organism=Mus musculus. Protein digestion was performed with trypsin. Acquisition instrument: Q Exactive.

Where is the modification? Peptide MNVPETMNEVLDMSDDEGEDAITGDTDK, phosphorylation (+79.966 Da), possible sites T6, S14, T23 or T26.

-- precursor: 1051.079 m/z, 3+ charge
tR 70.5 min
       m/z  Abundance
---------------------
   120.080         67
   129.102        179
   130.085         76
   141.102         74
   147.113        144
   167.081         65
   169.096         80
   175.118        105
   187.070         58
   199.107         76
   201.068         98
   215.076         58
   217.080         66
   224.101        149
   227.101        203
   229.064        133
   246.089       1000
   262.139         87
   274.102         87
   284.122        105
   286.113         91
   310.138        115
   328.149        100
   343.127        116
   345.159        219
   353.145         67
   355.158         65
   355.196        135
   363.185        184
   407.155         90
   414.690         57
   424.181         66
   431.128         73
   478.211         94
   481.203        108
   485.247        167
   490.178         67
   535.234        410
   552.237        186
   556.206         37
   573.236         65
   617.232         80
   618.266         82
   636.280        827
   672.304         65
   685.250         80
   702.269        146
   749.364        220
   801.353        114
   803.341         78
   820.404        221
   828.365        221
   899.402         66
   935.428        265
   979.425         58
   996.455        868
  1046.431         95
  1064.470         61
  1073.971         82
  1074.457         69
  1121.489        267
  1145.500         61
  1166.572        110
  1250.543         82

Localization to S14 is in line with b6 at 672.304, b7 at 803.341 and b9 at 1046.431; localization to T6 is not. The fragment evidence, y6 at 636.280, y9 at 935.428 and y11 at 1121.489, agrees with S14 but not with T23. With the modification on S14 there is a fit to y5 at 535.234, y6 at 636.280 and y11 at 1121.489; with it on T26 there is not. Site assignment: S14 (MNVPETMNEVLDMS[Phospho]DDEGEDAITGDTDK).

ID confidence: near certain
Explained peaks: y1-18 = 129.102, y1-17 = 130.085, y1 = 147.113, internal EG = 187.070, internal PE-28 = 199.107, internal DT = 217.080, internal PE = 227.101, b2-17 = 229.064, b2 = 246.089, y2 = 262.139, internal TGD = 274.102, internal PET-18 = 310.138, internal PET = 328.149, b3 = 345.159, y3 = 363.185, y4 = 478.211, y5 = 535.234, y11-18^2 = 552.237, internal PETMN = 573.236, y6-18 = 618.266, y6 = 636.280, b6 = 672.304, internal PETMNE = 702.269, y7 = 749.364, b7 = 803.341, y8 = 820.404, y9 = 935.428, b9 = 1046.431, y10 = 1064.470, y11 = 1121.489, b10 = 1145.500, y12 = 1250.543